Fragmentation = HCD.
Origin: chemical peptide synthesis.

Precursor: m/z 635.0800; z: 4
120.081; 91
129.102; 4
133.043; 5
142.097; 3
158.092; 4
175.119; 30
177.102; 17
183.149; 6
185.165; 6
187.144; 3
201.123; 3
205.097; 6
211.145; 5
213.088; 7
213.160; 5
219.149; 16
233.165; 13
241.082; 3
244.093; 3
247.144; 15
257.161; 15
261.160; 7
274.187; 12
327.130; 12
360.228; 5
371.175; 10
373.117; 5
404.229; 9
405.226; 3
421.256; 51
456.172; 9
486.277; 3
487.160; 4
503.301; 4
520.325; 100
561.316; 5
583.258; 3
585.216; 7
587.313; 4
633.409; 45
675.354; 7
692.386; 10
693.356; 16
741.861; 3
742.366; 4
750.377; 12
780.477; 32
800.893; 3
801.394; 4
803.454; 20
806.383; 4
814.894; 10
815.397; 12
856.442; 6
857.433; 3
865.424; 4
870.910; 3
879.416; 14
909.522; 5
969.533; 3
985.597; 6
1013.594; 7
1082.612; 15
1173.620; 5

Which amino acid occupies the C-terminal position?
Arginine (R).

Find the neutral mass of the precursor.
With 1.00728 as the proton mass, (m/z − 1.00728) × 4 = 2536.291 Da.

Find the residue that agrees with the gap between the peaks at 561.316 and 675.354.
Gap of 114.038 observed, consistent with residue mass 114.043 for asparagine (N).

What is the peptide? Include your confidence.
GFISRNKPLC(cam)PDNEEFIVFVR - 0.99

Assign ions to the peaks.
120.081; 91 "imm(F)"
129.102; 4 "none"
133.043; 5 "imm(C(cam))"
142.097; 3 "none"
158.092; 4 "y1-NH3"
175.119; 30 "y1"
177.102; 17 "a2"
183.149; 6 "internal-PL-CO"
185.165; 6 "internal-IV-CO"
187.144; 3 "none"
201.123; 3 "internal-IS"
205.097; 6 "b2"
211.145; 5 "internal-PL"
213.088; 7 "internal-PD"
213.160; 5 "internal-IV"
219.149; 16 "internal-VF-CO"
233.165; 13 "internal-FI-CO"
241.082; 3 "none"
244.093; 3 "internal-NE"
247.144; 15 "internal-VF"
257.161; 15 "y2-NH3"
261.160; 7 "internal-FI"
274.187; 12 "y2"
327.130; 12 "internal-PDN"
360.228; 5 "internal-FIV"
371.175; 10 "internal-PLC(cam)"
373.117; 5 "internal-C(cam)PD"
404.229; 9 "y3-NH3"
405.226; 3 "none"
421.256; 51 "y3"
456.172; 9 "internal-PDNE"
486.277; 3 "internal-SRNK"
487.160; 4 "internal-C(cam)PDN"
503.301; 4 "y4-NH3"
520.325; 100 "y4"
561.316; 5 "b5"
583.258; 3 "internal-PLC(cam)PD"
585.216; 7 "internal-PDNEE"
587.313; 4 "b10++"
633.409; 45 "y5"
675.354; 7 "b6"
692.386; 10 "none"
693.356; 16 "b12++"
741.861; 3 "b13-NH3++"
742.366; 4 "b13-NH3++ M+1"
750.377; 12 "b13++"
780.477; 32 "y6"
800.893; 3 "none"
801.394; 4 "none"
803.454; 20 "b7"
806.383; 4 "b14-NH3++"
814.894; 10 "b14++"
815.397; 12 "b14++ M+1"
856.442; 6 "none"
857.433; 3 "none"
865.424; 4 "none"
870.910; 3 "b15-NH3++"
879.416; 14 "b15++"
909.522; 5 "y7"
969.533; 3 "none"
985.597; 6 "a9"
1013.594; 7 "b9"
1082.612; 15 "none"
1173.620; 5 "b10"

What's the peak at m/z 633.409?
The peak at m/z 633.409 comes from y5, that is, the last 5 residues (IVFVR), charge 1+.